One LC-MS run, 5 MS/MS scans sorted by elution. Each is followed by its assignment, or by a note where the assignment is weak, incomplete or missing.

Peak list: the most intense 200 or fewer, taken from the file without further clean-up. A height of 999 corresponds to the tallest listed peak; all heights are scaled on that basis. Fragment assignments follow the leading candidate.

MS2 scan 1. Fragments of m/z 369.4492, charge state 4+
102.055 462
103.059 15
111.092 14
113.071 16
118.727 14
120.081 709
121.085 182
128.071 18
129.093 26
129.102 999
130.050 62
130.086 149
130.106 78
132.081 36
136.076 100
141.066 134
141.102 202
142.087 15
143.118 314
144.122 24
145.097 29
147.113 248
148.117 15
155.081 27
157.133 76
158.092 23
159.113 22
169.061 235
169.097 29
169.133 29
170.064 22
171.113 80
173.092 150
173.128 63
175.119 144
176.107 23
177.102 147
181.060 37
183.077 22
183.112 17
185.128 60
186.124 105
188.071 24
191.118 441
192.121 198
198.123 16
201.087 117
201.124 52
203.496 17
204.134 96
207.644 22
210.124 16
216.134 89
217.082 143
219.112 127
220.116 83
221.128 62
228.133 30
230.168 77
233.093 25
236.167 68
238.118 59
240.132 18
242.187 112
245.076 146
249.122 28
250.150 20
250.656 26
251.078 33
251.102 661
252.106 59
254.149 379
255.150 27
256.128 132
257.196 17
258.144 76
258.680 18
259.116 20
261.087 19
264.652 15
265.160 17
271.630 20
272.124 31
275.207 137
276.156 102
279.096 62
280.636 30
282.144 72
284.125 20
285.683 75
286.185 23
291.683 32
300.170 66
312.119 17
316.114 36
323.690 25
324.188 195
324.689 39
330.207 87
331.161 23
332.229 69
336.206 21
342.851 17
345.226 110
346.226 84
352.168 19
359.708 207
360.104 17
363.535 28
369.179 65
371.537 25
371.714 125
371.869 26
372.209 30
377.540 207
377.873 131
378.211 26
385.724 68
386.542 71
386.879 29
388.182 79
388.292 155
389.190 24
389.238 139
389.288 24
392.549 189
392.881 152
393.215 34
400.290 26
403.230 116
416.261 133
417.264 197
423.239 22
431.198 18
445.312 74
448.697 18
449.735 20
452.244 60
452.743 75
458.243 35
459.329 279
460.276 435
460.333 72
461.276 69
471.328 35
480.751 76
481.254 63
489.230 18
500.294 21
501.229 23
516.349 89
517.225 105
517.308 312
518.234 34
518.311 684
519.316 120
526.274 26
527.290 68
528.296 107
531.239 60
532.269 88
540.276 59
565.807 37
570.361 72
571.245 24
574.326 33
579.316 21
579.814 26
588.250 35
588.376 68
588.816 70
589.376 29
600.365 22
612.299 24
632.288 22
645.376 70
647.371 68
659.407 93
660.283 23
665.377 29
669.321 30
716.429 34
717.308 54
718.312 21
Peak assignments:
mz,ion
147.113,y1
275.207,y2
388.292,y3
459.329,y4
230.168,y4 2+
588.376,y5
659.407,y6
330.207,y6 2+
480.751,y8 2+
363.535,y9 3+
392.549,y10 3+
258.144,b5 2+
129.102,y1-H2O
130.086,y1-NH3
257.196,y2-H2O
570.361,y5-H2O
285.683,y5-H2O 2+
385.724,y7-H2O 2+
579.316,y10-H2O 2+
169.061,b2-H2O
282.144,b3-H2O
669.321,b6-H2O
102.055,a1
103.059,a1 isotope
130.106,y1-H2O isotope
148.117,y1 isotope
170.064,b2-H2O isotope
286.185,y5-H2O 2+ isotope
392.881,y10 3+ isotope
393.215,y10 3+ 2nd isotope
460.333,y4 isotope
481.254,y8 2+ isotope
579.814,y10-H2O 2+ isotope
589.376,y5 isotope
Leading candidate: EGISKD[Carbamidomethyl]EAEALKK (30%); EGISK[Carbamidomethyl]DEAEALKK (25%); EGISKDE[Carbamidomethyl]AEALKK (10%); [Carbamidomethyl]-EGISKDEAEALKK (10%)
The site of the modification is ambiguous.

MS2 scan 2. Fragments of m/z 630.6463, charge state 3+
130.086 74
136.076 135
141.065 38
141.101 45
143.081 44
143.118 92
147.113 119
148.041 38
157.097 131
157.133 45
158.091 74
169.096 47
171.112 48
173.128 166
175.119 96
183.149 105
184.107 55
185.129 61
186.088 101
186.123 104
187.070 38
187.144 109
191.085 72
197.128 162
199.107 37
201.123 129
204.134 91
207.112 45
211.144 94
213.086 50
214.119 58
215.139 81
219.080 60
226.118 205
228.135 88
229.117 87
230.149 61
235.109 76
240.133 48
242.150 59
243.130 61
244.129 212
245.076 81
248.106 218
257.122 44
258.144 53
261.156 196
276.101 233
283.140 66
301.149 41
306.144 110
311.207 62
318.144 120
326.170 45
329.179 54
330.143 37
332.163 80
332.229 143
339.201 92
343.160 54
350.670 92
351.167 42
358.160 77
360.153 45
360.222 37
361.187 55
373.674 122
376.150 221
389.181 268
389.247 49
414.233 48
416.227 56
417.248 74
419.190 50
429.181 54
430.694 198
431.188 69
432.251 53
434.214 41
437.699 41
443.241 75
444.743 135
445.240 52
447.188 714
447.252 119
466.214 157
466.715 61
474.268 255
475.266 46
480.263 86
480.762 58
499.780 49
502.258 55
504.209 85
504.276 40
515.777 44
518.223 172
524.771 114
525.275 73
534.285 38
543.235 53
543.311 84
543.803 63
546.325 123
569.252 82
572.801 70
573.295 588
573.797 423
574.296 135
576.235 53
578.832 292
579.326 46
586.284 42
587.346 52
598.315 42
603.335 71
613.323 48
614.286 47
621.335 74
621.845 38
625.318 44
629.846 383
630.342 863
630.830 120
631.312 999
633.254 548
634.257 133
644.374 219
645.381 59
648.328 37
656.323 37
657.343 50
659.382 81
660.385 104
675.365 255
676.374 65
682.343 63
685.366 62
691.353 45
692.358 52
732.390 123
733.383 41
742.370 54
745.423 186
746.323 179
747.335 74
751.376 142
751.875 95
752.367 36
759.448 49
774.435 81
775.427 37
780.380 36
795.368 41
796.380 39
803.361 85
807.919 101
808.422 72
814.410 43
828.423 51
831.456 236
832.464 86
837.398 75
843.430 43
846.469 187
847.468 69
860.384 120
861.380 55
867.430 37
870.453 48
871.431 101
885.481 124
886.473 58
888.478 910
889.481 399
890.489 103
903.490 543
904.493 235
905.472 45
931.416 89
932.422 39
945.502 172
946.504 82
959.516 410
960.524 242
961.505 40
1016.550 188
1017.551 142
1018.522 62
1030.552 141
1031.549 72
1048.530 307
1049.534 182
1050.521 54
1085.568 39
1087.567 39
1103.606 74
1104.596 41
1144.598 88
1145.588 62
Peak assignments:
mz,ion
147.113,y1
332.229,y3
447.252,y4
546.325,y5
675.365,y6
774.435,y7
831.456,y8
416.227,y8 2+
888.478,y9
444.743,y9 2+
959.516,y10
480.263,y10 2+
1030.552,y11
515.777,y11 2+
1144.598,y12
572.801,y12 2+
751.376,y15 2+
807.919,y16 2+
843.430,y17 2+
276.101,b2
389.181,b3
504.209,b4
633.254,b5
860.384,b7
931.416,b8
130.086,y1-NH3
329.179,y6-H2O 2+
742.370,y15-H2O 2+
569.252,b5-CH4SO
682.343,b6-CH4SO
796.380,b7-CH4SO
248.106,a2
361.187,a3
186.088,internal AGG
214.119,internal GGV
257.122,internal NAA
301.149,internal DGK
343.160,internal GGVE
358.160,internal IDE
480.762,y10 2+ isotope
634.257,b5 isotope
676.374,y6 isotope
751.875,y15 2+ isotope
808.422,y16 2+ isotope
832.464,y8 isotope
861.380,b7 isotope
889.481,y9 isotope
890.489,y9 2nd isotope
932.422,b8 isotope
960.524,y10 isotope
1031.549,y11 isotope
Leading candidate: [Carbamidomethyl]-M[Oxidation]AIDEINAAGGVEVDGKK (75%)

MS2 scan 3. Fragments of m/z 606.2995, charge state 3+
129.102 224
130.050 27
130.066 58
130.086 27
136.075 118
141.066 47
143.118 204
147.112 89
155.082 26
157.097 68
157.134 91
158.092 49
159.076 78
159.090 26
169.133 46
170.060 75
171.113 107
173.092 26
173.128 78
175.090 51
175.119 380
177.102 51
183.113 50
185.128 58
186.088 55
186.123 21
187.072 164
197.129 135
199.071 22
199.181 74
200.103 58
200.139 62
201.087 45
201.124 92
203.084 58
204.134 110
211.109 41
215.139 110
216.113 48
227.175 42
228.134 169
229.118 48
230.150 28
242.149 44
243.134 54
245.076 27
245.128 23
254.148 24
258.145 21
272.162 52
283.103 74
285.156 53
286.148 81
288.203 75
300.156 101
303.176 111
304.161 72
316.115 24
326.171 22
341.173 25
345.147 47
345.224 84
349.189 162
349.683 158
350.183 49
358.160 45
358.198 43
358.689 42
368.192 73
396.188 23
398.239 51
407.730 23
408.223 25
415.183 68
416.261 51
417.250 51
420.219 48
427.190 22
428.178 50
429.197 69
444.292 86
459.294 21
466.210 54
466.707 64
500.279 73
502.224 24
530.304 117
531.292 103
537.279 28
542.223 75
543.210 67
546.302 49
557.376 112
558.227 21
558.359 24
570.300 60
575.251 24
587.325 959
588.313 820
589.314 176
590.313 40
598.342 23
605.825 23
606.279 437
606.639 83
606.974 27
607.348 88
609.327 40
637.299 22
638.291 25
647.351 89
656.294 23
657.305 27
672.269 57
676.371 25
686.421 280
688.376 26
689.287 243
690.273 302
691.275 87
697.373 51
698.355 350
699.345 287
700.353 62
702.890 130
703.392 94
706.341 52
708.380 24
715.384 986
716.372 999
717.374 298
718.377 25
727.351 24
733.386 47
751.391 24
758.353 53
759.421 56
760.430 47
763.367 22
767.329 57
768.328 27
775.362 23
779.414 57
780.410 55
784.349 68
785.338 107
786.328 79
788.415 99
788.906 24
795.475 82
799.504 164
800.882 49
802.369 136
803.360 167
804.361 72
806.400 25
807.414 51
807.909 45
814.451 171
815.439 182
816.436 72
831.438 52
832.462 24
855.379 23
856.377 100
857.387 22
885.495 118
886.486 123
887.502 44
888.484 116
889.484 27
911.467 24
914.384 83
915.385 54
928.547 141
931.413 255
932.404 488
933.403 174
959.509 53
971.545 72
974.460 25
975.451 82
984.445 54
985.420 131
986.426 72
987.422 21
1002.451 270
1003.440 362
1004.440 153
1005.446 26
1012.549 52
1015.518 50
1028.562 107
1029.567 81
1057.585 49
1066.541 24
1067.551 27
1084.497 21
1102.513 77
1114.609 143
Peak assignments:
mz,ion
175.119,y1
303.176,y2
416.261,y3
530.304,y4
587.325,y5
716.372,y6
358.689,y6 2+
815.439,y7
408.223,y7 2+
1015.518,y9
245.128,b2
689.287,b6
802.369,b7
931.413,b8
1002.451,b9
158.092,y1-NH3
286.148,y2-NH3
570.300,y5-NH3
699.345,y6-NH3
785.338,b7-NH3
914.384,b8-NH3
984.445,b9-H2O
985.420,b9-NH3
1084.497,b10-NH3
304.161,a3
974.460,a9
285.156,internal GNI
300.156,internal EAV
358.160,internal DLE
427.190,internal PSQN
429.197,internal DLEA
542.223,internal PSQND
700.353,y6-NH3 isotope
717.374,y6 isotope
718.377,y6 2nd isotope
816.436,y7 isotope
915.385,b8-NH3 isotope
986.426,b9-NH3 isotope
987.422,b9-NH3 2nd isotope
Leading candidate: FPSQNDLEAVQ[Deamidated]GNIQR (40%); FPSQNDLEAVQGN[Deamidated]IQR (35%); FPSQN[Deamidated]DLEAVQGNIQR (10%); FPSQNDLEAVQGNIQ[Deamidated]R (5%)
The site of the modification is ambiguous.

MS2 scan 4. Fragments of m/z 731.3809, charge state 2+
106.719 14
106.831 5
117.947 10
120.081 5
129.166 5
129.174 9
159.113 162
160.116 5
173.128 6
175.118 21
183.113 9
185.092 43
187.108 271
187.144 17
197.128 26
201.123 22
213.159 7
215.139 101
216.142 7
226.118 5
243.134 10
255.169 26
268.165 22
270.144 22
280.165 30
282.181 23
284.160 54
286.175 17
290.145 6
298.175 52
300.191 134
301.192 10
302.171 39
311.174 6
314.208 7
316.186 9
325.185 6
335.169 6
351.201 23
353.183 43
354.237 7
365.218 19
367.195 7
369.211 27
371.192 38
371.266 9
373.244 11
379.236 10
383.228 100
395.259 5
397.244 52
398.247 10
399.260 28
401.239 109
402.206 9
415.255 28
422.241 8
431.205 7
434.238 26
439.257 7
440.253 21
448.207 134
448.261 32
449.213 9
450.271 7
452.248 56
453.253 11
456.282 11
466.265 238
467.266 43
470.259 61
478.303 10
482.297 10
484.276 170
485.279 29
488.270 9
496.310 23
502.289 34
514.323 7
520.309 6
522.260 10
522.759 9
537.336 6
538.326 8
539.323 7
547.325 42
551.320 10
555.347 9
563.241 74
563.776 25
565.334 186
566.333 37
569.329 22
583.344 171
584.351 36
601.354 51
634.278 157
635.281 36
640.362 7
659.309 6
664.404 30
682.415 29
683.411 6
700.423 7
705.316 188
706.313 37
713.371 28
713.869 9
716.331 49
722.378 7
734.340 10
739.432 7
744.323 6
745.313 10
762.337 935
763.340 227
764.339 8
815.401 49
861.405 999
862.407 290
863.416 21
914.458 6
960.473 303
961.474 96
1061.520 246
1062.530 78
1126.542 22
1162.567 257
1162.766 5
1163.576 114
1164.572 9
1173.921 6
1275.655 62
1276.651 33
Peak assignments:
mz,ion
175.118,y1
290.145,y2
563.241,y5
634.278,y6
705.316,y7
762.337,y8
861.405,y9
431.205,y9 2+
960.473,y10
1061.520,y11
1162.567,y12
1275.655,y13
187.108,b2
300.191,b3
401.239,b4
502.289,b5
601.354,b6
700.423,b7
744.323,y8-H2O
745.313,y8-NH3
522.260,y11-H2O 2+
282.181,b3-H2O
383.228,b4-H2O
484.276,b5-H2O
583.344,b6-H2O
682.415,b7-H2O
739.432,b8-H2O
159.113,a2
373.244,a4
722.378,precursor-H2O 2+
173.128,internal TV-CO
183.113,internal TV-H2O
187.144,internal IT-CO
197.128,internal IT-H2O
201.123,internal TV
213.159,internal VI
215.139,internal IT
284.160,internal TTV-H2O
298.175,internal ITT-H2O
302.171,internal TTV
314.208,internal VIT
316.186,internal ITT
415.255,internal VITT
160.116,a2 isotope
216.142,internal IT isotope
301.192,b3 isotope
485.279,b5-H2O isotope
522.759,y11-H2O 2+ isotope
584.351,b6-H2O isotope
635.281,y6 isotope
763.340,y8 isotope
764.339,y8 2nd isotope
862.407,y9 isotope
863.416,y9 2nd isotope
961.474,y10 isotope
1062.530,y11 isotope
1163.576,y12 isotope
1164.572,y12 2nd isotope
1276.651,y13 isotope
Leading candidate: SVITTVVGAADSAS[Formyl]R (45%); SVITTVVGAADS[Formyl]ASR (45%)
The site of the modification is ambiguous.

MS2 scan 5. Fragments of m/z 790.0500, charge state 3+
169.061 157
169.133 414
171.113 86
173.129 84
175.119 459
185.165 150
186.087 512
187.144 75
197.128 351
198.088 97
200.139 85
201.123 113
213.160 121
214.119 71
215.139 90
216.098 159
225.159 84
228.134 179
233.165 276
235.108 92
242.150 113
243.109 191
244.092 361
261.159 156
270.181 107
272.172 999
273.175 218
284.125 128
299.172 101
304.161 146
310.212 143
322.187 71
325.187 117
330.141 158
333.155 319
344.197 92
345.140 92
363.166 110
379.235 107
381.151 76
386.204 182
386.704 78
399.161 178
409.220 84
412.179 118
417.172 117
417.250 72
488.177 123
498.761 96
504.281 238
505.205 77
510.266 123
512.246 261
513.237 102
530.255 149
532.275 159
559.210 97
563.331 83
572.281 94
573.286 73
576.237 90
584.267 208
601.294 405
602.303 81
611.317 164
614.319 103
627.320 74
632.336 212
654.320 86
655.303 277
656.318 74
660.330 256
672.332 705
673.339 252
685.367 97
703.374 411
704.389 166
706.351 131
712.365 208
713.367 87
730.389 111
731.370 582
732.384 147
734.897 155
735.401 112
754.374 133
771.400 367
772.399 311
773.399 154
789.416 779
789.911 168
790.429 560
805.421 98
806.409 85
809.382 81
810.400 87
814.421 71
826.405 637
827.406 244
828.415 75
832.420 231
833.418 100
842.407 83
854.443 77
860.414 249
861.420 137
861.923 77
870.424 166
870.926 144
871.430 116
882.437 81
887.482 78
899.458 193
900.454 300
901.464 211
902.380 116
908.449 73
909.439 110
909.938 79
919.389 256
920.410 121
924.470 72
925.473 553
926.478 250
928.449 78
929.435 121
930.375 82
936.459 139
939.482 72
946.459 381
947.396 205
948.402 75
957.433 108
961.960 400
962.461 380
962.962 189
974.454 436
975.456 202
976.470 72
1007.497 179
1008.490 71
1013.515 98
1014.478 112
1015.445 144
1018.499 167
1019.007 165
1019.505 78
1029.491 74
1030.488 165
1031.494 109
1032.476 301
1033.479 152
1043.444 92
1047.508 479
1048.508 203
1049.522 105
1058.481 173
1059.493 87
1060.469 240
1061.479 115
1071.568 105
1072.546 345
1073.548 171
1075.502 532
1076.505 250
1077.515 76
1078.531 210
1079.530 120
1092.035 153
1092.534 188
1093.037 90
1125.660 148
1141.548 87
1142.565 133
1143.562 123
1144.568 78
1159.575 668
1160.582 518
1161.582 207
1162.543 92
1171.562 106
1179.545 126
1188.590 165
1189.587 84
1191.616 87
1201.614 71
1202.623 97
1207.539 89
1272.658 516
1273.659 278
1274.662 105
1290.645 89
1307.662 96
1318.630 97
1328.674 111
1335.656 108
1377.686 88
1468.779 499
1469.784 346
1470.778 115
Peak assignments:
mz,ion
175.119,y1
504.281,y4
706.351,y6
805.421,y7
936.459,y8
1007.497,y9
1078.531,y10
1191.616,y11
1377.686,y13
810.400,y15 2+
961.960,y18 2+
1018.499,y19 2+
1092.035,y20 2+
186.087,b2
333.155,b3
909.439,y17-H2O 2+
169.061,b2-NH3
974.454,b9-NH3
909.938,y17-H2O 2+ isotope
962.461,y18 2+ isotope
962.962,y18 2+ 2nd isotope
975.456,b9-NH3 isotope
1019.007,y19 2+ isotope
1019.505,y19 2+ 2nd isotope
1079.530,y10 isotope
1092.534,y20 2+ isotope
1093.037,y20 2+ 2nd isotope
Leading candidate: GQFISTS[Formyl]EIDALAAMVSDSNKR (15%); GQFIS[Formyl]TSEIDALAAMVSDSNKR (15%); GQFIST[Formyl]SEIDALAAMVSDSNKR (10%)
The site of the modification is ambiguous.

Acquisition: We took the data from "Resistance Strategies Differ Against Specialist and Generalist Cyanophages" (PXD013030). Recorded for this sample: organism: Synechococcus; treatment: cyanophage infection. The proteins were cleaved with trypsin. Setup: Q Exactive, HCD.